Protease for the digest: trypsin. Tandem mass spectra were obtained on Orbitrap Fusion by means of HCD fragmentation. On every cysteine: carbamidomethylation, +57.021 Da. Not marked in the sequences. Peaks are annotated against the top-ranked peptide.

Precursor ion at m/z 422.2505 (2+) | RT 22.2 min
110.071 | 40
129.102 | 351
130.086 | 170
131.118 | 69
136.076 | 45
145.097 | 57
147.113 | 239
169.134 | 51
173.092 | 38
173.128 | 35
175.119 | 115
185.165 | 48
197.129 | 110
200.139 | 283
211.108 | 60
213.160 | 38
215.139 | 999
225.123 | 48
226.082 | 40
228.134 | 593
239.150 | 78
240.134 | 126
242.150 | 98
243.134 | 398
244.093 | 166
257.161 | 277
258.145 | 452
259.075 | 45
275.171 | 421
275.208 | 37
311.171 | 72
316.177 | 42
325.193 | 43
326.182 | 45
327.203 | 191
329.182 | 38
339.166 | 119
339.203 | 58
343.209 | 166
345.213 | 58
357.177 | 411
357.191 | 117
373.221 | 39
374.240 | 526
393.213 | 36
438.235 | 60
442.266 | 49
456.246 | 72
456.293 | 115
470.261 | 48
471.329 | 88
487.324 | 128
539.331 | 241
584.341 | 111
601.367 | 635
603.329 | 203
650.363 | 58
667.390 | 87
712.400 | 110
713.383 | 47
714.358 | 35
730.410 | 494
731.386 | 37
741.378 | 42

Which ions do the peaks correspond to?
y1 +K 147.113, y2 +Q 275.171, y3 +V 374.240, y4 +I 487.324, y5 +N 601.367, y6 +E 730.410, b2 +LE 243.134, b3 +N 357.177, b4 +I 470.261, y1-H2O 129.102, y1-NH3 130.086, y2-H2O 257.161, y2-NH3 258.145, y5-NH3 584.341, y6-H2O 712.400, y6-NH3 713.383, y6-NH3²⁺ 357.191, b2-H2O 225.123, b3-H2O 339.166, a2 215.139, a3 329.182, a4 442.266, internal IV-CO 185.165, internal NI-CO 200.139, internal IV 213.160, internal EN-H2O 226.082, internal NI 228.134, internal EN 244.093, internal NIV 327.203, internal ENIV 456.246

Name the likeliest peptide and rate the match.
LENIVQK, 0.99

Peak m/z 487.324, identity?
You are looking at y4 at m/z 487.324, which corresponds to the last 4 residues (IVQK), charge 1+.

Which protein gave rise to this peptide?
DUF2393 domain-containing protein (SMUL_0237, A0AA86AJE8, Sulfurospirillum multivorans), residues 67 to 73.